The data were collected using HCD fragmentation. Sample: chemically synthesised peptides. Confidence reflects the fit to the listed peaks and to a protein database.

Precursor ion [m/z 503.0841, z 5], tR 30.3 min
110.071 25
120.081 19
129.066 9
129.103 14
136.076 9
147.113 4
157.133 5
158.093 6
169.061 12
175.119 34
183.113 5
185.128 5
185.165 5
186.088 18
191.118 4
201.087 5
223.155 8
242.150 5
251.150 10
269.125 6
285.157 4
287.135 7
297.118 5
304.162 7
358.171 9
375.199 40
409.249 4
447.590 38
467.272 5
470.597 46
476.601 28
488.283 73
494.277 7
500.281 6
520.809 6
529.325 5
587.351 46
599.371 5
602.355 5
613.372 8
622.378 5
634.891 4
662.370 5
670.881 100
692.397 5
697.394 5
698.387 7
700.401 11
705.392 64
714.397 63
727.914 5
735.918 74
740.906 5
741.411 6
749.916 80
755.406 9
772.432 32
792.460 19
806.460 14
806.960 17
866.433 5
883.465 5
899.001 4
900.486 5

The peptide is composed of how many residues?
24 residues in total.

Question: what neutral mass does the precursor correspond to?
2510.384 Da, i.e. (m/z − 1.00728) × 5.

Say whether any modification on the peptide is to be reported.
None.

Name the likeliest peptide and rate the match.
HLGRVAVRPAPADSALQGQVLAER, very strong, 99%

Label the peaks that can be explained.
{"y1": 175.119, "y2": 304.162, "y3": 375.199, "y4": 488.283, "y5": 587.351, "y7": 772.432, "y8": 900.486, "b2": 251.150, "b10++": 529.325, "b12++": 613.372, "b12+++": 409.249, "b13++": 670.881, "b13+++": 447.590, "b14++": 714.397, "b14+++": 476.601, "b15++": 749.916, "b15+++": 500.281, "b16++": 806.460, "b18++": 899.001, "y1-NH3": 158.093, "y2-NH3": 287.135, "y3-NH3": 358.171, "y6-H2O": 697.394, "y6-NH3": 698.387, "y7-NH3": 755.406, "y8-NH3": 883.465, "b10-NH3++": 520.809, "b13-NH3++": 662.370, "b14-H2O++": 705.392, "b15-H2O++": 740.906, "a2": 223.155, "internal-AL-CO": 157.133, "internal-AL": 185.128, "internal-QG": 186.088, "internal-AE": 201.087, "internal-LQ": 242.150, "internal-GQV": 285.157, "Imm-H": 110.071, "b15-H2O++ isotope": 741.411, "b16++ isotope": 806.960}

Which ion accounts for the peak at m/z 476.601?
At m/z 476.601 the ion is b14+++, which denotes the first 14 residues (HLGRVAVRPAPADS), charge 3+.

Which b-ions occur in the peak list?
b2, b10, b12, b13, b14, b15, b16 and b18.

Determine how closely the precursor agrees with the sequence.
+0.4 ppm, based on a calculated m/z of 503.0839.

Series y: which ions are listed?
y1, y2, y3, y4, y5, y7 and y8.